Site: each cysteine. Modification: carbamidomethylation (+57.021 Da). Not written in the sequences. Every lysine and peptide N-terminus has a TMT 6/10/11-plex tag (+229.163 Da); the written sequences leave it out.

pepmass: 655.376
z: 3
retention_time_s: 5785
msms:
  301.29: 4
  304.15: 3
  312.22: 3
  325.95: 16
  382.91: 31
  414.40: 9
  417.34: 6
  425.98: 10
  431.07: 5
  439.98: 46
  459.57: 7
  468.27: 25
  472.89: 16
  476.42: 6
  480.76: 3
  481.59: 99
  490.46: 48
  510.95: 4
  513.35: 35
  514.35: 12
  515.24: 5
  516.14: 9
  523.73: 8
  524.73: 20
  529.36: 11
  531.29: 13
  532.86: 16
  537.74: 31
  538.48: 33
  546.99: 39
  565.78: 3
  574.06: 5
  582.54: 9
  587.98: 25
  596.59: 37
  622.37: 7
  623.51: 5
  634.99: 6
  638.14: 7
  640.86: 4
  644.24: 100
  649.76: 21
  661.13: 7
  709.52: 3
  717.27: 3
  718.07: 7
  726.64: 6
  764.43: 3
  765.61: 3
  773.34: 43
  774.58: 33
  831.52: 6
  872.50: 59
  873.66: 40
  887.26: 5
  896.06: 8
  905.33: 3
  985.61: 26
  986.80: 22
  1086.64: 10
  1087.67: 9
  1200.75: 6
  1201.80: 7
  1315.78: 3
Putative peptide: ALVHNNTLVELNLER
Match confidence: 99%
Mods: only the fixed ones; Elemental formula: C83[13C]4H147N24[15N]O26; Calculated mass: 1963.1054 Da; Share of listed intensity explained: 56%; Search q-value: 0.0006; Organism: Paratrimastix pyriformis; Residues the ladder does not order: E14-R15
Ion assignments: b1 301.29, y2 304.15, b4^2+ 325.95, b5^2+ 382.91, b2 414.40, y3 417.34, b6^2+ 439.98, b7^2+ 490.46, b3 513.35, b3 13C 514.35, y4 531.29, b8^2+ 546.99, b9^2+ 596.59, y5 644.24, precursor-18^3+ 649.76, y12^2+ 726.64, b5 764.43, b12-18^2+ 765.61, y6 773.34, y7 872.50, y7 13C 873.66, y8 985.61, y9 1086.64, y9 13C 1087.67, y10 1200.75

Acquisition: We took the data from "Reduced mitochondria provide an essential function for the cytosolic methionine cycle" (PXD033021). Source species: Paratrimastix pyriformis. Experimental condition: material: cells; tmt channels: differential centrifugation subcellular fractions (LOPIT). Protease: trypsin. Acquisition: CID on Orbitrap Fusion. Fragment tolerance: 0.5 m/z.